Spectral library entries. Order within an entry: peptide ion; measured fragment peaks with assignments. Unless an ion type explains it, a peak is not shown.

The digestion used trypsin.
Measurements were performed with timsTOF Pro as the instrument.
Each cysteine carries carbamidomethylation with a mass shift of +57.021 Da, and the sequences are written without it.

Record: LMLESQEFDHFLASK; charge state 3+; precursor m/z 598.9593
245.1345 35 "b2"
305.1845 42 "y3"
358.2150 13 "b3"
418.2679 48 "y4"
474.2322 15 "y8-17^2"
556.2834 28 "b5-18"
565.3335 11 "y5"
685.3785 10 "y6-17"
702.3875 31 "y6"
710.3248 15 "y12-18^2"
719.3282 29 "y12^2"
767.3683 38 "y13-17^2"
800.3889 19 "y7-17"
831.3892 15 "b7"
832.3877 32 "y14-18^2"
1075.4957 27 "b9-18"
1308.6189 100 "y11"
1550.7394 99 "y13"
Confidence: 99%

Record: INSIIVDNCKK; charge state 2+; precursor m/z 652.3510
202.0834 4 "internal NS"
228.1385 12 "b2"
275.2103 7 "y2"
287.1758 4 "a3"
297.1595 42 "b3-18"
298.1400 5 "b3-17"
314.2099 6 "internal SII"
315.1670 53 "b3"
410.2355 6 "b4-18"
428.2465 28 "b4"
429.7208 5 "y7-18^2"
435.2417 23 "y3"
495.2677 7 "y8^2"
530.2733 5 "y9-17^2"
541.3427 3 "b5"
549.2819 26 "y4"
586.8137 6 "y10-18^2"
587.3055 4 "y10-17^2"
595.8023 13 "y10^2"
643.8438 9 "precursor-17^2"
647.2917 4 "y5-17"
664.3088 44 "y5"
746.3491 3 "y6-17"
763.3744 74 "y6"
876.4598 100 "y7"
989.5286 7 "y8"
1059.5493 8 "y9-17"
1076.5743 37 "y9"
1190.6133 9 "y10"
1303.7057 49 "precursor"
Confidence: 99%

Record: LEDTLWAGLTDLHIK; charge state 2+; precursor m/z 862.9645
243.1375 11 "b2"
330.1676 23 "a3"
346.1241 23 "internal EDT"
358.1640 46 "b3"
366.1798 7 "internal DLH"
397.2581 9 "y3"
431.2177 15 "a4"
441.1977 27 "b4-18"
443.2489 17 "internal LTDL"
459.2167 22 "b4"
510.3417 28 "y4"
544.2987 38 "a5"
554.2783 50 "b5-18"
568.8118 13 "y10-17^2"
572.3006 47 "b5"
577.3230 11 "y10^2"
625.3607 7 "y5"
740.3623 10 "b6-18"
758.3755 20 "b6"
829.4150 13 "b7"
896.5164 37 "y8"
897.5278 38 "y8 M+1"
967.5611 100 "y9"
1153.6387 20 "y10"
1154.6335 27 "y10 M+1"
Confidence: 99%

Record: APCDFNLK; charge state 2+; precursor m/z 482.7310
248.0697 2 "internal CD-28"
260.1990 7 "y2"
262.1208 3 "internal FN"
263.1041 2 "internal DF"
276.0645 6 "internal CD"
311.1164 1 "b3-18"
329.1284 2 "b3"
357.2133 6 "y3-17"
373.1178 18 "internal PCD"
374.2389 10 "y3"
377.1461 10 "internal DFN"
423.1312 15 "internal CDF"
444.1548 5 "b4"
490.2270 5 "internal DFNL"
504.2831 1 "y4-17"
520.1880 6 "internal PCDF"
521.3083 19 "y4"
537.1773 21 "internal CDFN"
563.2266 4 "a5"
591.2224 5 "b5"
634.2258 28 "internal PCDFN"
636.3344 28 "y5"
705.2736 2 "b6"
779.3337 8 "y6-17"
796.3624 73 "y6"
876.3827 1 "y7-17"
893.4177 100 "y7"
Confidence: 99%